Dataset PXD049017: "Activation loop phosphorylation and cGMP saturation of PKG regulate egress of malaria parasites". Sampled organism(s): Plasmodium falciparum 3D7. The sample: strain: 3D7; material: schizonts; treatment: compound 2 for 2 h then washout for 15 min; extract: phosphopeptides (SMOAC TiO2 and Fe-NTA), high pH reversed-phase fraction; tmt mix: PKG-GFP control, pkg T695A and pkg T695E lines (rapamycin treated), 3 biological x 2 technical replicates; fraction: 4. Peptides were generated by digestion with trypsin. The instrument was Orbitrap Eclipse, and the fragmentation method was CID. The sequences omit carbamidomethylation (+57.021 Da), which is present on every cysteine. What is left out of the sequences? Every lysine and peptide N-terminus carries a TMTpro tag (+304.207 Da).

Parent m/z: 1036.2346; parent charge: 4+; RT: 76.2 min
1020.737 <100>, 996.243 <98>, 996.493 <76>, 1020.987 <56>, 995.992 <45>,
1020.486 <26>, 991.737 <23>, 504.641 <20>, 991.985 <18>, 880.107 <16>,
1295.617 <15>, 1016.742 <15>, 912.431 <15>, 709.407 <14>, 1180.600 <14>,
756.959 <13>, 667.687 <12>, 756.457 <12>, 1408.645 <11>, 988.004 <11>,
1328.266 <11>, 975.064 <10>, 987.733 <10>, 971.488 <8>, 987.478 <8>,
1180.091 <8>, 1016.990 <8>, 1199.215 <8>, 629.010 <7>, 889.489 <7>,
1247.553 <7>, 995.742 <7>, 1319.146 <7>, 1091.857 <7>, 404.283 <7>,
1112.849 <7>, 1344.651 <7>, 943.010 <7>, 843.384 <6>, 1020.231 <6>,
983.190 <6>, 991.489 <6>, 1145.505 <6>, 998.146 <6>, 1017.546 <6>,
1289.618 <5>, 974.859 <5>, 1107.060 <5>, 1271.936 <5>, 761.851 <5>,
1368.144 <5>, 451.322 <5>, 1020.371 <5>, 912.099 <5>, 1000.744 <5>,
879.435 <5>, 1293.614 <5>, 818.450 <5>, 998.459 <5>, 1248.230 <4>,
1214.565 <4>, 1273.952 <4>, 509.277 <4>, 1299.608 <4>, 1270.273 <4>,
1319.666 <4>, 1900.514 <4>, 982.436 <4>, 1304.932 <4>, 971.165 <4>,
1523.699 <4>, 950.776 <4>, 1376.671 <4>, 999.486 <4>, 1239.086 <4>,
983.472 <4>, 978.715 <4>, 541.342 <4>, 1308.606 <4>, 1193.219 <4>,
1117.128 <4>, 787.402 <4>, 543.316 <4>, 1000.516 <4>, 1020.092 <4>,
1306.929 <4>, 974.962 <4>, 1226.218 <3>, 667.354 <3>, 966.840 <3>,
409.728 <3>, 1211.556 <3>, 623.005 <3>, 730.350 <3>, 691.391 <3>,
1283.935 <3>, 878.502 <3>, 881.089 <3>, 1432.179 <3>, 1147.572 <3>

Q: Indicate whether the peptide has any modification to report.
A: Yes. On the peptide: oxidation on M7 and phosphorylation on T14.

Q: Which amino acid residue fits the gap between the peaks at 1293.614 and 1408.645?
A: Peak-to-peak difference 115.031; matches aspartate (D), residue mass 115.027.

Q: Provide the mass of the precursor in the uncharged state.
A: By the relation M = (m/z − 1.00728) × 4, M is 4140.909 Da.

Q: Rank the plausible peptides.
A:
1. VHNYAQM[Oxidation]EDNYFET[Phospho]DEEDKRVDEEK: probable, 90%
2. VHNYAQM[Oxidation]EDNY[Phospho]FETDEEDKRVDEEK: unlikely, 10%

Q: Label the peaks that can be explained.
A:
404.283	b1
409.728	b4^2
451.322	y1
504.641	y7^3
509.277	b6^2
541.342	b2
629.010	y10^3
667.354	y11^3
691.391	y3-18
709.407	y3
756.457	y7^2
756.959	y7^2 13C
761.851	b10^2
818.450	b4
843.384	b11^2
889.489	b5
912.099	y16^3
912.431	y16^3 13C
943.010	y10^2
1017.546	b6
1020.231	parent-64^4
1020.486	parent-64^4 13C
1020.737	parent-64^4 13C2
1020.987	parent-64^4 13C3
1180.091	y14-98^2
1180.600	y14-98^2 13C
1293.614	b8
1344.651	b9-64
1408.645	b9